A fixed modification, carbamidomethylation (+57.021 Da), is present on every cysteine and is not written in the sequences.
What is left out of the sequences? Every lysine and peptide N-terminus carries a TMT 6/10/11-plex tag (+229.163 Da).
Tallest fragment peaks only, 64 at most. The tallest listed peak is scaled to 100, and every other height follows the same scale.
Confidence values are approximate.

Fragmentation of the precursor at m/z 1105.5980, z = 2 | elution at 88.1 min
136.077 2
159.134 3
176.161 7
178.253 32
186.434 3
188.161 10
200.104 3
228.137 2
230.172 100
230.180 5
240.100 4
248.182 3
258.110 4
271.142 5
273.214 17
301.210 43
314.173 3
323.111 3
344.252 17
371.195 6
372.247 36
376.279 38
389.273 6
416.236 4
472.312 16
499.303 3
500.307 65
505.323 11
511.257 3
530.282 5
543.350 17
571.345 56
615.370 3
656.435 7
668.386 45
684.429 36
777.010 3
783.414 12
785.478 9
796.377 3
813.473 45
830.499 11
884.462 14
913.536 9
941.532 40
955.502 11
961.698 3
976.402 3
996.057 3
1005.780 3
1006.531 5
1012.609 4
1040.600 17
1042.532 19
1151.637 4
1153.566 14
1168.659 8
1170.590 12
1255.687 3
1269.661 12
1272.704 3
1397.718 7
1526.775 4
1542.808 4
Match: AAQALEQVQSATDYEK
Confidence in the match: very high, 99%
Modifications: only the fixed ones
Precursor error: +8.2 ppm
Share of listed intensity explained: 86%
Backbone bonds with an ion: 15 of 15
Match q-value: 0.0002
Protein match: 60 kDa chaperonin (Dhaf_0735, B8FW13)
Position in protein: 412-427
Organism: Desulfitobacterium hafniense
Observed mass: 2209.181 Da
Order not fixed by the main ion series: none
Fragment ions:
136.077 2 immonium Y
159.134 3 unassigned
176.161 7 unassigned
178.253 32 unassigned
186.434 3 unassigned
188.161 10 unassigned
200.104 3 internal AQ
228.137 2 internal QV
230.172 100 cleaved tag
230.180 5 unassigned
240.100 4 internal EQ-H2O
248.182 3 unassigned
258.110 4 internal EQ
271.142 5 internal AQA
273.214 17 a1+
301.210 43 b1+
314.173 3 internal ALE
323.111 3 unassigned
344.252 17 a2+
371.195 6 internal LEQ
372.247 36 b2+
376.279 38 y1+
389.273 6 unassigned
416.236 4 unassigned
472.312 16 a3+
499.303 3 unassigned
500.307 65 b3+
505.323 11 y2+
511.257 3 unassigned
530.282 5 unassigned
543.350 17 a4+
571.345 56 b4+
615.370 3 unassigned
656.435 7 a5+
668.386 45 y3+
684.429 36 b5+
777.010 3 unassigned
783.414 12 y4+
785.478 9 a6+
796.377 3 unassigned
813.473 45 b6+
830.499 11 unassigned
884.462 14 y5+
913.536 9 a7+
941.532 40 b7+
955.502 11 y6+
961.698 3 unassigned
976.402 3 unassigned
996.057 3 unassigned
1005.780 3 unassigned
1006.531 5 unassigned
1012.609 4 a8+
1040.600 17 b8+
1042.532 19 y7+
1151.637 4 b9-NH3+
1153.566 14 y8-NH3+
1168.659 8 b9+
1170.590 12 y8+
1255.687 3 b10+
1269.661 12 y9+
1272.704 3 unassigned
1397.718 7 y10+
1526.775 4 y11+
1542.808 4 b13+

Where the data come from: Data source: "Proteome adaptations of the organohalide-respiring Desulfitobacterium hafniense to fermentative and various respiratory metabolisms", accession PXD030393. Species of origin: Desulfitobacterium hafniense DCB-2. Sample details: strain: DCB-2; material: cells; extract: OFF-Gel peptide fraction; fraction: 01. Proteolysis: trypsin. Run on Orbitrap Fusion Lumos, fragmented with HCD.